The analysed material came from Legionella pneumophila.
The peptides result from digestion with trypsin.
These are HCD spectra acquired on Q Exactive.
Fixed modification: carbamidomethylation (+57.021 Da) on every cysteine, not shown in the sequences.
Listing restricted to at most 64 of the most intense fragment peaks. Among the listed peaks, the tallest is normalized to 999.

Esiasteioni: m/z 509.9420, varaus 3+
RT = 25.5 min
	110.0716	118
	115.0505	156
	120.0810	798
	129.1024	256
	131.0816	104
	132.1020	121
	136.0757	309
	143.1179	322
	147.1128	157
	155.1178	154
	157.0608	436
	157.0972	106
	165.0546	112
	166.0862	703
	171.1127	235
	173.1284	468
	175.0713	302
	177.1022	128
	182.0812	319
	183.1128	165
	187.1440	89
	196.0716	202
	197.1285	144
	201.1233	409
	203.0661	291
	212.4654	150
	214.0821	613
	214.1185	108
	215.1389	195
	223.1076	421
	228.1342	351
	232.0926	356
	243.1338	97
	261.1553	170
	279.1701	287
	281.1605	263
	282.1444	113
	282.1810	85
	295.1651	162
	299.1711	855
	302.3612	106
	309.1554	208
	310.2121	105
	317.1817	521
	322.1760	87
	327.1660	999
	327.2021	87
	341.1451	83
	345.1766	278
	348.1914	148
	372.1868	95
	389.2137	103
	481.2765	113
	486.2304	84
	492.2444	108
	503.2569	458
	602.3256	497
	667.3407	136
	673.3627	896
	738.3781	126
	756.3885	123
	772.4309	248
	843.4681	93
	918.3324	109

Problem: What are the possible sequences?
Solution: LNVADATAVAVNQGGK
Est. probability: 99%

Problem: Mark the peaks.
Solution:
147.1128  y1
261.1553  y3
131.0816  y3++
389.2137  y4
503.2569  y5
602.3256  y6
673.3627  y7
772.4309  y8
843.4681  y9
228.1342  b2
327.2021  b3
756.3885  b8
129.1024  y1-H2O
372.1868  y4-NH3
486.2304  y5-NH3
667.3407  b7-H2O
738.3781  b8-H2O

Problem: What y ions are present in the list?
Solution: y1, y3, y4, y5, y6, y7, y8 and y9.

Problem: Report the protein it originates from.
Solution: Vitamin B12-dependent ribonucleotide reductase (C3928_08915, A0A2S6EYE6), residues 424 to 439; it is shared, with other genes numbering 4.

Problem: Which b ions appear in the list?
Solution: b2, b3 and b8.